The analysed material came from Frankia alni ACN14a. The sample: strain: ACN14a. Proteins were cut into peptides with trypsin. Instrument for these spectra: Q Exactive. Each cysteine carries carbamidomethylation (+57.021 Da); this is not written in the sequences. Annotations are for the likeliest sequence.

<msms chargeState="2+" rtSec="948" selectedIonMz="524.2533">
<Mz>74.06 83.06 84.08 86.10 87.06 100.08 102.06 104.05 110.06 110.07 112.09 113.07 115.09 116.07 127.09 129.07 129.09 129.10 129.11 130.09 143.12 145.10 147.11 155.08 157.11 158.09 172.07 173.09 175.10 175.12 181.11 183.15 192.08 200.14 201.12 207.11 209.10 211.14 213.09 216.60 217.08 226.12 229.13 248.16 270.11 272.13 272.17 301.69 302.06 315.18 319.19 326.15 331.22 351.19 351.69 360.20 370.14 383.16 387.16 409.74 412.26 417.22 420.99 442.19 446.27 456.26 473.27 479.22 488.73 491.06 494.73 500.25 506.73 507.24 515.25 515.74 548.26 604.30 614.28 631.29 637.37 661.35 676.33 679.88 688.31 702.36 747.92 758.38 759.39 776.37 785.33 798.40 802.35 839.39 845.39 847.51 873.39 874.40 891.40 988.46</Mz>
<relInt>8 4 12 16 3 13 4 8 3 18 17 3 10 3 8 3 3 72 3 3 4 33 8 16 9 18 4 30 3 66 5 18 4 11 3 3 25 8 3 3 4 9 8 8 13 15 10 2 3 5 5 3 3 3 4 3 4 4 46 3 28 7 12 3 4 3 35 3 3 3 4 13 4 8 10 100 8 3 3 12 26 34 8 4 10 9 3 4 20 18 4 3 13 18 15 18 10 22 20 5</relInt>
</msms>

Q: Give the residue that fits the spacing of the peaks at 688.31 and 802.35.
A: The gap amounts to 114.04; the matching residue is asparagine (N) at residue mass 114.04.

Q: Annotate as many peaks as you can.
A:
175.12,y_1
360.20,y_3
417.22,y_4
548.26,y_5
661.35,y_6
776.37,y_7
891.40,y_8
272.13,b_2
387.16,b_3
500.25,b_4
631.29,b_5
688.31,b_6
802.35,b_7
873.39,b_8
157.11,y_1-H2O
158.09,y_1-NH3
229.13,y_2-NH3
370.14,b_3-NH3
785.33,b_7-NH3
129.11,a_1
845.39,a_8
515.25,p-H2O^2
515.74,p-NH3^2
86.10,immonium L/I
87.06,immonium N
104.05,immonium M
112.09,immonium R-NH3

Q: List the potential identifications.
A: RDDLMGNAR (prob. 99%)